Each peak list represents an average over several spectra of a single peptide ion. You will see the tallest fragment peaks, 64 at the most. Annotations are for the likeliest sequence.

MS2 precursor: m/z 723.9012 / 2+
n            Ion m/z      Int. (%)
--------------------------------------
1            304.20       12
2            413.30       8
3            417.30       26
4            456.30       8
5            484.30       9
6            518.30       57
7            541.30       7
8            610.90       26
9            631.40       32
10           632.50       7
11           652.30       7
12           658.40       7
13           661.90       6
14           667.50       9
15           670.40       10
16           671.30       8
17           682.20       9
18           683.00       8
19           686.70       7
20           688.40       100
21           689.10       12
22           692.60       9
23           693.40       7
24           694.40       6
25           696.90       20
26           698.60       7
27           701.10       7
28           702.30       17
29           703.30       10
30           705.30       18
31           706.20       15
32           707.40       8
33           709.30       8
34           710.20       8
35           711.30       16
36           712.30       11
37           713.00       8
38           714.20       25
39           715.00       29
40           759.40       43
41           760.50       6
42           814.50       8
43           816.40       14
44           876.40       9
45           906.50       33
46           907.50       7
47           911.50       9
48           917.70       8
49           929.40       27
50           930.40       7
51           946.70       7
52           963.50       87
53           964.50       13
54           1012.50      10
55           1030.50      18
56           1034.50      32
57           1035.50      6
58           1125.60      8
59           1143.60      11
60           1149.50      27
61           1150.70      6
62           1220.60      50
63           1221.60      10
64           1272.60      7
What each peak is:
m/z 304.20: y2
m/z 413.30: b4
m/z 417.30: y3
m/z 456.30: a5
m/z 484.30: b5
m/z 518.30: y4
m/z 541.30: b6
m/z 610.90: y11^2
m/z 631.40: y5
m/z 632.50: y5 iso1
m/z 658.40: y12-H2O^2
m/z 667.50: y12^2
m/z 670.40: b7-H2O
m/z 688.40: b7
m/z 715.00: precursor-H2O^2
m/z 759.40: y6
m/z 760.50: y6 iso1
m/z 816.40: b8
m/z 906.50: y7
m/z 907.50: y7 iso1
m/z 911.50: b9-H2O
m/z 929.40: b9
m/z 930.40: b9 iso1
m/z 963.50: y8
m/z 964.50: y8 iso1
m/z 1012.50: b10-H2O
m/z 1030.50: b10
m/z 1034.50: y9
m/z 1035.50: y9 iso1
m/z 1125.60: b11-H2O
m/z 1143.60: b11
m/z 1149.50: y10
m/z 1150.70: y10 iso1
m/z 1220.60: y11
m/z 1221.60: y11 iso1
m/z 1272.60: b12
Possible sequences:
1) ILADAGFQITIER (99%)
Monoisotopic mass: 1445.7878 Da | Share of listed intensity explained: 73% | From protein: Saccharopine dehydrogenase [NAD(+), L-lysine-forming] (lys3, Q09694) | Position in protein: 28-40

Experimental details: The sample was prepared from Schizosaccharomyces pombe. Fragmentation method: CID. Fragment tolerance: 0.5 m/z.